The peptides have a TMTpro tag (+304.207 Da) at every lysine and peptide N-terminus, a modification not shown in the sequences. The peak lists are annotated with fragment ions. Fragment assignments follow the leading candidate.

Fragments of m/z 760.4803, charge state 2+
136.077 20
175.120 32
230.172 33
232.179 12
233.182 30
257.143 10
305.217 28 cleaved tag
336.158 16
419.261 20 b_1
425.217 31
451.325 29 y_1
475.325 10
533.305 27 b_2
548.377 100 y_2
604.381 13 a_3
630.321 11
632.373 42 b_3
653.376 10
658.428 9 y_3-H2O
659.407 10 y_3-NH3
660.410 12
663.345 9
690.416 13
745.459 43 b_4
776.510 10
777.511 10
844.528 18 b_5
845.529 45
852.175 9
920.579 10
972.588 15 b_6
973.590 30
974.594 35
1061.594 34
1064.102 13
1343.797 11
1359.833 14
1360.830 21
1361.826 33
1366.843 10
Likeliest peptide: NNVLVQPK
Confidence: 0.99
Modified residues: only the fixed ones; Formula: C56[13C]14H120N14[15N]4O18; Monoisotopic mass: 1518.9379 Da; Intensity explained: 40%; Bonds covered: 7 of 7; Organism: Mus musculus; Precursor neutral mass: 1518.946 Da

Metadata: organism=Mus musculus. Recorded for this sample: run type: fraction series; material: hippocampus; fraction: 8. Enzymatic digestion was performed using trypsin. Note that the data were acquired on Orbitrap Exploris 480 with HCD fragmentation.